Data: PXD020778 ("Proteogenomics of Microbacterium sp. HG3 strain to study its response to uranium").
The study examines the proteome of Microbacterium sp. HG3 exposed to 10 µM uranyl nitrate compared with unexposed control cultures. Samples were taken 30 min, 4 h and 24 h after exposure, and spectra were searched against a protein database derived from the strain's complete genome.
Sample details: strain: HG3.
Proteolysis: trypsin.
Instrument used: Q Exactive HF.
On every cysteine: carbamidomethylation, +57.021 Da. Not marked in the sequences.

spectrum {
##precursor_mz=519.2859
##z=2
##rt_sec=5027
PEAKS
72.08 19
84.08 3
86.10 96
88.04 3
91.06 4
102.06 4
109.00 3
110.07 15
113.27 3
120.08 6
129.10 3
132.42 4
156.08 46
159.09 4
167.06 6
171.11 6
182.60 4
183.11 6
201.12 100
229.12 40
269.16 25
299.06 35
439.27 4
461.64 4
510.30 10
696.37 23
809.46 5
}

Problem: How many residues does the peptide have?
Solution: Residue count: 10.

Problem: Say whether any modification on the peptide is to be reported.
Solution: No.

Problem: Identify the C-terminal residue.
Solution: Histidine, H.

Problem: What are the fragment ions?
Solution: 156.08: y1, 269.16: y2, 439.27: y4, 510.30: y5, 696.37: y7, 809.46: y8, 229.12: b2, 88.04: a1, 201.12: a2, 171.11: int. LG, 86.10: Imm-L/I, 102.06: Imm-E, 110.07: Imm-H

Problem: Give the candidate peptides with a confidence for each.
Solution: DLLGEAGILH
Probability: 99%
Alternative assignments: n/a

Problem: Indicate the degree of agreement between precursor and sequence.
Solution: Calculated m/z: 519.2849; error: +1.9 ppm.

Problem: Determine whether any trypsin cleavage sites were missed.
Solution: None were missed.

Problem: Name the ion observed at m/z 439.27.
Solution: The signal at m/z 439.27 is annotated y4: the last 4 residues (GILH), charge 1+.